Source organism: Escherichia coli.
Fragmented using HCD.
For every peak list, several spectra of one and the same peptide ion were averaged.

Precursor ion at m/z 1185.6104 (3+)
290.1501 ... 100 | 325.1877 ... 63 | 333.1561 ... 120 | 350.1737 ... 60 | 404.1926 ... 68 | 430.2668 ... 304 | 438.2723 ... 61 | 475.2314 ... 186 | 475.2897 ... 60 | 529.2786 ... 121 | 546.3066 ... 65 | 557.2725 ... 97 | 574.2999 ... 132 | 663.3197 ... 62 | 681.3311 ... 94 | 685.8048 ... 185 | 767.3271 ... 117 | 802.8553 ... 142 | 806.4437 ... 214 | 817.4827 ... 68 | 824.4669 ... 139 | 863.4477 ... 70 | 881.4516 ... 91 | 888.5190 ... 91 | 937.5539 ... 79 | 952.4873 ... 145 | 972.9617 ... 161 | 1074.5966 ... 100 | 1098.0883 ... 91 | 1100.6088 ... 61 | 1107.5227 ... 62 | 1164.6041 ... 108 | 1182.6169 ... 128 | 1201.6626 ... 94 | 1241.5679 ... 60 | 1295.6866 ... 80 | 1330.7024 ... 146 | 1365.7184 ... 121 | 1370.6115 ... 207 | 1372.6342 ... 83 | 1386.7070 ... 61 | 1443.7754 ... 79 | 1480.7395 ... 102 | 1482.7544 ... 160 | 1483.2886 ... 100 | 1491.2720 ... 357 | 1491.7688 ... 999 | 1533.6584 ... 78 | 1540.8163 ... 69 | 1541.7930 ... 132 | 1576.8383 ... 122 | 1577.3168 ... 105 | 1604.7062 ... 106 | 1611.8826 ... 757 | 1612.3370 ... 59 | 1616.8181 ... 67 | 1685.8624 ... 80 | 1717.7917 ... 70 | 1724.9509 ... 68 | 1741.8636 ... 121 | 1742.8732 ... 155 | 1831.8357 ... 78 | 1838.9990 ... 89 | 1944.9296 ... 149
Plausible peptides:
1. GQFAAVPLNILGDKTTADYVDAGYWAASAIKEAK, 90%
Calculated monoisotopic mass: 3553.8093 Da | Stretches of unproven order: G1-F3, P7-D18, Y19-V20, A22-Y24, A27-I30, K31-K34
Assignments: 475.2897: y(4)+, 817.4827: y(8)+, 888.5190: y(9)+, 1074.5966: y(10)+, 1365.7184: y(13)+, 1480.7395: y(14)+, 1742.8732: y(16)+, 1491.2720: y(28)++, 333.1561: b(3)+, 404.1926: b(4)+, 475.2314: b(5)+, 574.2999: b(6)+, 1482.7544: y(28)-NH3++, 557.2725: b(6)-NH3+, 881.4516: b(9)-NH3+, 546.3066: a(6)+, 290.1501: FAA internal, 325.1877: PLN internal, 438.2723: PLNI internal, 1491.7688: y(28)++ isotope